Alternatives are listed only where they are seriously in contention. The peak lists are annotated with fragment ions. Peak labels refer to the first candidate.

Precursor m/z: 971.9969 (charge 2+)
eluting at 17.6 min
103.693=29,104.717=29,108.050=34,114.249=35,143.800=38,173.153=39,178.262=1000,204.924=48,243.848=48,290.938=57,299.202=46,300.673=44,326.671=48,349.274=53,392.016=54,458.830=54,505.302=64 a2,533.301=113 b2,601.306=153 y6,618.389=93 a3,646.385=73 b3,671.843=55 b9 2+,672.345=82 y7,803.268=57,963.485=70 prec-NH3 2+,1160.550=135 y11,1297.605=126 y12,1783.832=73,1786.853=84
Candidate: [+304.2071]-NNIHC[+57.0215]NTIAPNAGSR (90%)
Modified residues: a TMTpro tag on the N-terminus and carbamidomethylation on C5
Calculated mass: 1941.9764 Da
Precursor error: +1.5 ppm
Bonds covered: 5 of 14
From protein: Peroxisomal multifunctional enzyme type 2 (Hsd17b4, P51660)
Location: 185-199
Species: Mus musculus
Precursor neutral mass: 1941.979 Da

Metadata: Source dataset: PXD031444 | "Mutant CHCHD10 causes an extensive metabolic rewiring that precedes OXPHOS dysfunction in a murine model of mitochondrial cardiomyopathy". The sample originates from Mus musculus. Recorded for this sample: material: heart. Proteins were digested with trypsin. Run on Orbitrap Fusion Lumos, fragmented with HCD.